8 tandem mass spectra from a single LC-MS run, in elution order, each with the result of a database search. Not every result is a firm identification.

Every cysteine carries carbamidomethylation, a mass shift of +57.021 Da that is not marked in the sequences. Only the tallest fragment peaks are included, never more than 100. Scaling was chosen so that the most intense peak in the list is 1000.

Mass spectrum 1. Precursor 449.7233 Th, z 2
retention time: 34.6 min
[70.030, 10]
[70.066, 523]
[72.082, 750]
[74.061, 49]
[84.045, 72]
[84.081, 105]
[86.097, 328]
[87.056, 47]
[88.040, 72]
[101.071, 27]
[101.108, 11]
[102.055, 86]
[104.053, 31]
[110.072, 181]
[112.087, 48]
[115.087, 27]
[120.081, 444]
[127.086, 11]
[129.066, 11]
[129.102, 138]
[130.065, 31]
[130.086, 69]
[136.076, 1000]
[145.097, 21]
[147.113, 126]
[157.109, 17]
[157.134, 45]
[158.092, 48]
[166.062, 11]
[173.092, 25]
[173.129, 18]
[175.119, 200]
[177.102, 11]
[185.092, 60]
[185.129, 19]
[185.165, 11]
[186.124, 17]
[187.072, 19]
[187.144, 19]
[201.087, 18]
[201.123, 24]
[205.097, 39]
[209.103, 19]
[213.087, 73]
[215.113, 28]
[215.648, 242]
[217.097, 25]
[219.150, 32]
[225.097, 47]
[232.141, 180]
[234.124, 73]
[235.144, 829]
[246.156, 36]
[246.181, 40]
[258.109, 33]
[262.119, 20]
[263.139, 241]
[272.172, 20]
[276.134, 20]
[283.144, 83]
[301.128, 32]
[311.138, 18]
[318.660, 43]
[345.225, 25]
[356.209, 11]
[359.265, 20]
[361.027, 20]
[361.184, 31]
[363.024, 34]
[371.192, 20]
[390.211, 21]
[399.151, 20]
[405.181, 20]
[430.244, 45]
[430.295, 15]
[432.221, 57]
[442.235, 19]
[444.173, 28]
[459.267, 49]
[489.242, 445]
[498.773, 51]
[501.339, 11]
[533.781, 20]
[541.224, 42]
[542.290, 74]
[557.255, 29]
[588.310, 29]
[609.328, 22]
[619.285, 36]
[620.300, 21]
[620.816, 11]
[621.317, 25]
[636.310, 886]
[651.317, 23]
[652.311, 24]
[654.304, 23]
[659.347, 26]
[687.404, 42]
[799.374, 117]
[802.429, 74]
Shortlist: not identified

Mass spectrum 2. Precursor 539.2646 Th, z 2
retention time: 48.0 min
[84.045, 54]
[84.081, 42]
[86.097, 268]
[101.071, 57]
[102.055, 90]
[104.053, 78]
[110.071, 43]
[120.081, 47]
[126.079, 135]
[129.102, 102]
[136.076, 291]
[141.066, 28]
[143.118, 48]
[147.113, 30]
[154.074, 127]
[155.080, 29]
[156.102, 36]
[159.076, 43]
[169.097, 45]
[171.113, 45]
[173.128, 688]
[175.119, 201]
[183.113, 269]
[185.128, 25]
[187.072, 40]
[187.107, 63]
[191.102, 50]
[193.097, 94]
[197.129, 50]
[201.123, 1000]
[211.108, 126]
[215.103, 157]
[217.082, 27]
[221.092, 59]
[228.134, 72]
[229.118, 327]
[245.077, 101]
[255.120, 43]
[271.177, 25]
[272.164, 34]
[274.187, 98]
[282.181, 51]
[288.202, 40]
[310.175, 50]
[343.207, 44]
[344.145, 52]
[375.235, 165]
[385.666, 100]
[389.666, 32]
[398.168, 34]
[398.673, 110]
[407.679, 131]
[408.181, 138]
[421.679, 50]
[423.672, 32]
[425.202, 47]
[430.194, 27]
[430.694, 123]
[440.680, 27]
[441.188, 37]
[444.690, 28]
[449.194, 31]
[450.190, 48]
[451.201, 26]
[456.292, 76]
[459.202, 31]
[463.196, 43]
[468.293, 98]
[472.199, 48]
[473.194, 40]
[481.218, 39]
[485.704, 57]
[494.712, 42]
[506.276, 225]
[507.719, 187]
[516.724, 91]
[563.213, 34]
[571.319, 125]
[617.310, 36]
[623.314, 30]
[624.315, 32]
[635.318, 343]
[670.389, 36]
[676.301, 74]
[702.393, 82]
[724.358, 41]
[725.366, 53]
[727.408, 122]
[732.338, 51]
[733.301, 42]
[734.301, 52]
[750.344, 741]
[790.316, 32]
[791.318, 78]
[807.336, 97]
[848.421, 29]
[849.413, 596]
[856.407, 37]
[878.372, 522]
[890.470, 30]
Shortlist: none found

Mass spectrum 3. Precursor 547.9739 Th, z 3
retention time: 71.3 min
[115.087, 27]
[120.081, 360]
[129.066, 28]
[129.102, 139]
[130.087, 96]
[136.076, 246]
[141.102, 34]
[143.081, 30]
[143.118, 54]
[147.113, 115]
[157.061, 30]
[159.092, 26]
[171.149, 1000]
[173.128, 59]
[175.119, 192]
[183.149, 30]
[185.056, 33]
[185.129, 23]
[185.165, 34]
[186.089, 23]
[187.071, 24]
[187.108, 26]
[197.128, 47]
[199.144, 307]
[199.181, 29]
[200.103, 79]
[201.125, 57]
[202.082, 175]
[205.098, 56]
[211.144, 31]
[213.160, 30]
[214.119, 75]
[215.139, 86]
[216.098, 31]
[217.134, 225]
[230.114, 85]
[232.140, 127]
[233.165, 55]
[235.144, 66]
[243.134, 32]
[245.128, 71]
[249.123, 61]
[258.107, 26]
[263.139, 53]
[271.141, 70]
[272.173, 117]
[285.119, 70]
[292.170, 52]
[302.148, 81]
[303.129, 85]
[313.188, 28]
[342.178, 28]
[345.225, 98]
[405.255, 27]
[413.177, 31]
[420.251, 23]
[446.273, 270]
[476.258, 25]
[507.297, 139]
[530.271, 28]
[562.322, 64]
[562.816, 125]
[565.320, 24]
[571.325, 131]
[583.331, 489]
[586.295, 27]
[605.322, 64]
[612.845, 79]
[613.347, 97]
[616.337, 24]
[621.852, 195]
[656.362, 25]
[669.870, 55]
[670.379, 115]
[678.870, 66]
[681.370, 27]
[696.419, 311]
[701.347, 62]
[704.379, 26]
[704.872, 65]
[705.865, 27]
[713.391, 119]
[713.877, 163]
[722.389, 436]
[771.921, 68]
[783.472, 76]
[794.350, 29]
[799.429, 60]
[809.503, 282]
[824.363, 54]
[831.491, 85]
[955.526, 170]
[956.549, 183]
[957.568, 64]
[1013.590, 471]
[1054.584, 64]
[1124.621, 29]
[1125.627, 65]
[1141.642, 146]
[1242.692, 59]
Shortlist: none found

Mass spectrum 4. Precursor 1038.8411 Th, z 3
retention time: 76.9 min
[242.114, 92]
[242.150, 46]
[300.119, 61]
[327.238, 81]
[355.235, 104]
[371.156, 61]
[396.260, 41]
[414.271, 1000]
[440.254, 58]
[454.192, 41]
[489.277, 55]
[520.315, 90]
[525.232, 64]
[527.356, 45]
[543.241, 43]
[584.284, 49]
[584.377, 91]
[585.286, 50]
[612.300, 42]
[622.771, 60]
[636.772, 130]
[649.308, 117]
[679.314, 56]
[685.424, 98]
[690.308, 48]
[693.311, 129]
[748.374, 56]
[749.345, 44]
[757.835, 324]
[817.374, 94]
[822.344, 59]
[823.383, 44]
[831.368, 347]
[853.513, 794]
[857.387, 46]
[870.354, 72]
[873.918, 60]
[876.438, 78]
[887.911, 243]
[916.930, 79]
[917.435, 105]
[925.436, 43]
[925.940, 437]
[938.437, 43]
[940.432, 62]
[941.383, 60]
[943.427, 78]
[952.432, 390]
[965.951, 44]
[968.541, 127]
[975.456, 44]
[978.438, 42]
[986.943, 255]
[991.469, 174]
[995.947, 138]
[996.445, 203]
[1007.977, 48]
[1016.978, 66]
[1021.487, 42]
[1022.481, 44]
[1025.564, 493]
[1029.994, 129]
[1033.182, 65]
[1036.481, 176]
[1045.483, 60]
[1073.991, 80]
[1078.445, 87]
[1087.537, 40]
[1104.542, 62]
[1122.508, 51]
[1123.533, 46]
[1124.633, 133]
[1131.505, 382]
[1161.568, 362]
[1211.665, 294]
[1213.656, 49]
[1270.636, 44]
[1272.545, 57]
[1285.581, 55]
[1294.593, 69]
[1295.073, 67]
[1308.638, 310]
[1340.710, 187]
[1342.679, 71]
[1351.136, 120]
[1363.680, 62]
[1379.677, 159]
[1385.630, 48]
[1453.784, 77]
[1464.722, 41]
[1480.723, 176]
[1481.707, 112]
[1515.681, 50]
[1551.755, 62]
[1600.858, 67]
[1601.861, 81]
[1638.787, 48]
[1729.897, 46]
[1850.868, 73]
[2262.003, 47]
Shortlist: unidentified

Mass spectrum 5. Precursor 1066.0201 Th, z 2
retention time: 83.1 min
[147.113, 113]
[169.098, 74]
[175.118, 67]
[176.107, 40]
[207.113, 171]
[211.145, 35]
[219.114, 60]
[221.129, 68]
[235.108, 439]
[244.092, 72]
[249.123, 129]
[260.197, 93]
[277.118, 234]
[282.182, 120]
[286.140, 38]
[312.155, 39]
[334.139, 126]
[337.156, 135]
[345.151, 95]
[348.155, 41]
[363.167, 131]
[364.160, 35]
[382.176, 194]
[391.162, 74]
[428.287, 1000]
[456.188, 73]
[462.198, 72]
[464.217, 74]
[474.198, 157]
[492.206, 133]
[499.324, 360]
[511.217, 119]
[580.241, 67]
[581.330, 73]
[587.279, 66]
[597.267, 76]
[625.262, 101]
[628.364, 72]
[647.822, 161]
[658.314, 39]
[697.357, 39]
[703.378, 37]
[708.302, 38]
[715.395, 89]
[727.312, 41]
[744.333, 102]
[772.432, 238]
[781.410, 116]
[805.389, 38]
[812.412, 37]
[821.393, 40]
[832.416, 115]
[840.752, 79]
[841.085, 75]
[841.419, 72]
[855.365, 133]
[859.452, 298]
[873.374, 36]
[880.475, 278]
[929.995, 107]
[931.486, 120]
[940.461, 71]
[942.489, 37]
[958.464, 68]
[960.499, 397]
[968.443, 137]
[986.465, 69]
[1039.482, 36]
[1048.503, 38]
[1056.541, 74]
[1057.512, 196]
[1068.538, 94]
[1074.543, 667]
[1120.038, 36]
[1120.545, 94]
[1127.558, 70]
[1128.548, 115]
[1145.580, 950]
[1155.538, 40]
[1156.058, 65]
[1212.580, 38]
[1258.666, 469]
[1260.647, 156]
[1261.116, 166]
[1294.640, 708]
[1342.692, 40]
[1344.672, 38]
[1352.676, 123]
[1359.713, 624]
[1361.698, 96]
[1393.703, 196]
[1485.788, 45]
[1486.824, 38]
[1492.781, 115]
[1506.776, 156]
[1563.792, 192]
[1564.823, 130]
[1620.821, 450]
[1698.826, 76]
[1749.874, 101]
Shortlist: no reliable match
A peptide near this m/z would explain some peaks: FTGGEPSPLASGDDQIMVVPEHVEAEQISR [z=3] - y1 175.118, b2 249.123, b4 363.167, b5 492.206, y6 703.378, y7 832.416, y8 931.486, y9 1068.538, y11 1294.640, y12 1393.703, y13 1492.781

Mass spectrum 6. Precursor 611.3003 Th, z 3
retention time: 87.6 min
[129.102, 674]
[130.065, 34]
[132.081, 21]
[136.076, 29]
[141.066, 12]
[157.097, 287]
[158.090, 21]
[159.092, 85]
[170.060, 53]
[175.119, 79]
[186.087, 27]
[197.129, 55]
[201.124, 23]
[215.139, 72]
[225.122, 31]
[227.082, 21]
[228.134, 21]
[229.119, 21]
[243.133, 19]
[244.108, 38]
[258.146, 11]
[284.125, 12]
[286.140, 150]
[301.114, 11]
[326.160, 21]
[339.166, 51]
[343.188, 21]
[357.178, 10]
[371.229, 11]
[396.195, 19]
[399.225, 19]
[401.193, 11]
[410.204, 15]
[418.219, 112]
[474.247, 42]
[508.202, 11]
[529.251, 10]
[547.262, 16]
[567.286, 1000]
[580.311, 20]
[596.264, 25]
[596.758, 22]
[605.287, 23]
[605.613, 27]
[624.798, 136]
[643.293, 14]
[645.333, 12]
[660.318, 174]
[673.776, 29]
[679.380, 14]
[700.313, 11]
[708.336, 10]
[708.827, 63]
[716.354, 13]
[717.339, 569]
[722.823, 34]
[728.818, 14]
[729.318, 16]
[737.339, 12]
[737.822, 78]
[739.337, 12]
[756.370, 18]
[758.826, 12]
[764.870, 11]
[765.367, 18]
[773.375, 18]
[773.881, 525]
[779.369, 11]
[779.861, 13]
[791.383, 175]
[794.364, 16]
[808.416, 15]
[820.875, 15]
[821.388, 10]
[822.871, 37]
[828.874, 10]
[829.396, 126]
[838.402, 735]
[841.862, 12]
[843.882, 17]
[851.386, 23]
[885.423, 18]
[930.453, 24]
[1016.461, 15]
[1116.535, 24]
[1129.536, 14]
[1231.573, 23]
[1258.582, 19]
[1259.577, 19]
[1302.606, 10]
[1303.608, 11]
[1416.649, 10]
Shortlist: no peptide assigned

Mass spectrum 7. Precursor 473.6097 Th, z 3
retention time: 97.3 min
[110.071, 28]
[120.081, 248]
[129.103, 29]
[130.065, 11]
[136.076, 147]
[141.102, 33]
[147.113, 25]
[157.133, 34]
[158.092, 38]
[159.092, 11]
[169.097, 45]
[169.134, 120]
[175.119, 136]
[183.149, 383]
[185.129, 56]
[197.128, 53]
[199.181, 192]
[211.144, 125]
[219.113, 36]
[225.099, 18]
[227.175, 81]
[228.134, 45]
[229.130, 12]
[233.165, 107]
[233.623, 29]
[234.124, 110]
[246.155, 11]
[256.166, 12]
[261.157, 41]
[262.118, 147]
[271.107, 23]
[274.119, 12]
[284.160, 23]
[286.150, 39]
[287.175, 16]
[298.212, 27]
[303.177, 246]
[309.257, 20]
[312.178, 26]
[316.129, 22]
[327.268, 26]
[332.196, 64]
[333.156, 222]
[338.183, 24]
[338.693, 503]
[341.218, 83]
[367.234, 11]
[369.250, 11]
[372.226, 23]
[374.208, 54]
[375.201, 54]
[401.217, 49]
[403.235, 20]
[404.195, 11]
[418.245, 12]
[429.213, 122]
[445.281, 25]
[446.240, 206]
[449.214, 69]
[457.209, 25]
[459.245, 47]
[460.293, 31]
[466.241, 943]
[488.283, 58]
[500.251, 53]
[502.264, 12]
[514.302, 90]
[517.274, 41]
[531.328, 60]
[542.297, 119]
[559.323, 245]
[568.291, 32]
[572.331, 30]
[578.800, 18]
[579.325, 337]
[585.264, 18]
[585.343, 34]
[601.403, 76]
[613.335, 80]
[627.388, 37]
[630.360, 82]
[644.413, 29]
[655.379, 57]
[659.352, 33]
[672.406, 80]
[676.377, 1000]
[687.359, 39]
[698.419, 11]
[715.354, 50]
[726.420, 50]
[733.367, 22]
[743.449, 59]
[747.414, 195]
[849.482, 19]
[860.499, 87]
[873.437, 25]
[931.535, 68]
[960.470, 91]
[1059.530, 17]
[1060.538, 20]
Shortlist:
* LSRGVYILAAEAR | very likely, 90%
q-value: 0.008 | Stretches of unproven order: L1-Y6
Annotation:
- immonium Y, 136.076
- y1-NH3, 158.092
- y1, 175.119
- y2-NH3, 229.130
- y2, 246.155
- int LAA, 256.166
- int ILA, 298.212
- b6++, 338.693
- int ILAA, 369.250
- y7++, 372.226
- y3, 375.201
- y4-NH3, 429.213
- y4, 446.240
- y5-NH3, 500.251
- b10-NH3++, 514.302
- y5, 517.274
- y6-NH3, 613.335
- y6, 630.360
- b6-NH3, 659.352
- b6, 676.377
- y7-NH3, 726.420
- y7, 743.449
Further peaks fit a co-eluting peptide: IFPVSWDIFHR [z=3] - y2 312.178, y3 459.245, y4 572.331, y5 687.359, y6 873.437, y7 960.470

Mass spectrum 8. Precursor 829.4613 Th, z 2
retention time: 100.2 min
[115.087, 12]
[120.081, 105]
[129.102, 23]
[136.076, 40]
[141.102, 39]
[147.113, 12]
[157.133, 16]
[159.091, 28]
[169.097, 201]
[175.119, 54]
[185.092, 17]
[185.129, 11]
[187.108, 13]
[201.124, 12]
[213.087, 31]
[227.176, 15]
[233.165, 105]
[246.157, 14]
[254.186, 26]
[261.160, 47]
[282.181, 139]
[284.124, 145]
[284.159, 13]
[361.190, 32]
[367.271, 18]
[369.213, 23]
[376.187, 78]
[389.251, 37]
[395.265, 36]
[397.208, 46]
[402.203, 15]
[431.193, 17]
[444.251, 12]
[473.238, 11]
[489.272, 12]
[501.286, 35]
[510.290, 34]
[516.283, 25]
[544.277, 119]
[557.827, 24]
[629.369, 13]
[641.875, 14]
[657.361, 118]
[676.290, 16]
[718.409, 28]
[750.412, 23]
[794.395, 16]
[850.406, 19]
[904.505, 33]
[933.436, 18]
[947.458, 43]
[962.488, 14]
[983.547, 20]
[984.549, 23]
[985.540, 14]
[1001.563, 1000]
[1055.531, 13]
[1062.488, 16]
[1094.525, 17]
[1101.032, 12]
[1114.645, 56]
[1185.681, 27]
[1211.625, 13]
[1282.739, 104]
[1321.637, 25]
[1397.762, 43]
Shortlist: no confident match

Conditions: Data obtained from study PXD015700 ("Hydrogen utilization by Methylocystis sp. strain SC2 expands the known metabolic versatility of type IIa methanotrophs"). Sampled organism(s): Methylocystis hydrogenophila. Experimental condition: strain: SC2; material: cells. The digesting enzyme was trypsin. Which instrument? Q Exactive.